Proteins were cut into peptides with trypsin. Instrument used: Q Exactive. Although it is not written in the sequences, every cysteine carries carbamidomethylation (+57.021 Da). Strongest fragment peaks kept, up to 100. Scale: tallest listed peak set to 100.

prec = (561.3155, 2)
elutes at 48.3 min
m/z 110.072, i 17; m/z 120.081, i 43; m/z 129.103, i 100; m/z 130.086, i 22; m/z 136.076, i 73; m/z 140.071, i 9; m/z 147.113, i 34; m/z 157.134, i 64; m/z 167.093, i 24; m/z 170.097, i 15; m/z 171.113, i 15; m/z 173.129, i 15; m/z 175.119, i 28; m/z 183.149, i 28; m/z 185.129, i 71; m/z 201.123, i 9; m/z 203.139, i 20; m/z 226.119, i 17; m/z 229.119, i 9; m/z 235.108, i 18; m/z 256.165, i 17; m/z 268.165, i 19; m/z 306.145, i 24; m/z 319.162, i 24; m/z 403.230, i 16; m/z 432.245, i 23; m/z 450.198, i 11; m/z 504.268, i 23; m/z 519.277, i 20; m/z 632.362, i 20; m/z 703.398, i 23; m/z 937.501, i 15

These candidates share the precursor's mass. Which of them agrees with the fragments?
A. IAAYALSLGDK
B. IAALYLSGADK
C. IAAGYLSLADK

A, i.e. IAAYALSLGDK.

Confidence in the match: very strong
Peak identities: y1-H2O (129.10), y1-NH3 (130.09), imm Y (136.08), y1 (147.11), a2 (157.13), int. LG (171.11), int. LS-CO (173.13), b2 (185.13), int. LS (201.12), int. AY (235.11), b3 (256.17), int. AAY (306.15), y3 (319.16), y4 (432.25), y5 (519.28), y6 (632.36), y7 (703.40), y9 (937.50)